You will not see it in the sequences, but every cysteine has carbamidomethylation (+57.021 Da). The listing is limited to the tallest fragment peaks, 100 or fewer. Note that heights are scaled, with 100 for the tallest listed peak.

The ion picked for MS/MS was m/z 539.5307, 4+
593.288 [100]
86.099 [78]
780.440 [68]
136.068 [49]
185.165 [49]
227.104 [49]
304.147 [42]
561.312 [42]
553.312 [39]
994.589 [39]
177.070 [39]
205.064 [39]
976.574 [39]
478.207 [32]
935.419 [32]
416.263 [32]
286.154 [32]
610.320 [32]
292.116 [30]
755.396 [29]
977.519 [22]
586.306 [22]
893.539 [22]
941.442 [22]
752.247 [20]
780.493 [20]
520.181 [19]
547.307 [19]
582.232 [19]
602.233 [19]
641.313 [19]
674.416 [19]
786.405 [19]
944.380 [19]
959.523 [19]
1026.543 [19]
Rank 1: M(+15.99)GVITQYQSHTLVQHIQR
P(correct): 0.90
Chemical formula: C93H151N29O28S; Calculated mass: 2154.1004 Da; Bond coverage: 7 of 17; From protein: Glucose-1-phosphate adenylyltransferase (glgC, P0A6V3); Location: 69-86; Species: Escherichia coli; Residues whose order the peaks leave open: M1-G2, V3-Q6, Y7-H10, V13-Q14, I16-R18
What each peak is:
- imm L/I, 86.099
- a2, 177.070
- b2, 205.064
- y2-NH3, 286.154
- y3, 416.263
- y4, 553.312
- y12^2, 755.396
- y6, 780.440
- y7, 893.539
- y8-H2O, 976.574
- y8, 994.589

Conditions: Taxonomy: Escherichia coli. Sample details: extract: phosphopeptide enrichment. Protease for the digest: trypsin. The data come from TripleTOF 5600.